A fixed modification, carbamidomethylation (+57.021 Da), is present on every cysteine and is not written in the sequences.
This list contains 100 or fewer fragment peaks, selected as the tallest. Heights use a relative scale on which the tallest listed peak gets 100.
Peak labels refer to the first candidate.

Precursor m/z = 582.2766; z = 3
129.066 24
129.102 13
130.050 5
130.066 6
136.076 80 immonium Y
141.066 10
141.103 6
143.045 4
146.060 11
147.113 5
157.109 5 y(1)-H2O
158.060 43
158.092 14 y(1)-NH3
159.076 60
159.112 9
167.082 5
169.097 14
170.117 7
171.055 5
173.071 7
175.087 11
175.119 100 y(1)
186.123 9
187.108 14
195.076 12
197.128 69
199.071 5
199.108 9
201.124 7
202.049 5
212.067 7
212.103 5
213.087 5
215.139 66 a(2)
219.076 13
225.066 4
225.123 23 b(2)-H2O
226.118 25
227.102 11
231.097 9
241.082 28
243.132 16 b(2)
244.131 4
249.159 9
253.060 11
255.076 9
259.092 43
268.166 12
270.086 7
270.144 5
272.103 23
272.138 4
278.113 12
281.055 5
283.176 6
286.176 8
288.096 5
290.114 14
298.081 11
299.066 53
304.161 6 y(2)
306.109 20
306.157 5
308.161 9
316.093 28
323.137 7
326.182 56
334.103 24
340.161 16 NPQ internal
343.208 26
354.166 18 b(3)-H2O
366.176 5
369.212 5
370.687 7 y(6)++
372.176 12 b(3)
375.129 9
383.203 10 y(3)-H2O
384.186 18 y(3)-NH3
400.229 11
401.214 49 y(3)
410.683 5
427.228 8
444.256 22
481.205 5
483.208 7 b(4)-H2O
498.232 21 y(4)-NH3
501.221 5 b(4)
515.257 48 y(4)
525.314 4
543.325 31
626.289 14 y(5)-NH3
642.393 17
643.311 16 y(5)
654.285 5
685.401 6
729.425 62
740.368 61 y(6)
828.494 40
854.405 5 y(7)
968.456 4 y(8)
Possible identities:
  EIEELYNNPQNPER, probability 99%
Formula: C74H113N21O28 | Calculated mass: 1743.8064 Da | Protein: Maltase-glucoamylase (MGAM, O43451) | Order not shown by the fragments: E1-I2, L5-Y6

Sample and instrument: Organism(s): Homo sapiens. Experimental condition: material: urinary exosomes. The digest was prepared with trypsin. Fragmentation method: HCD.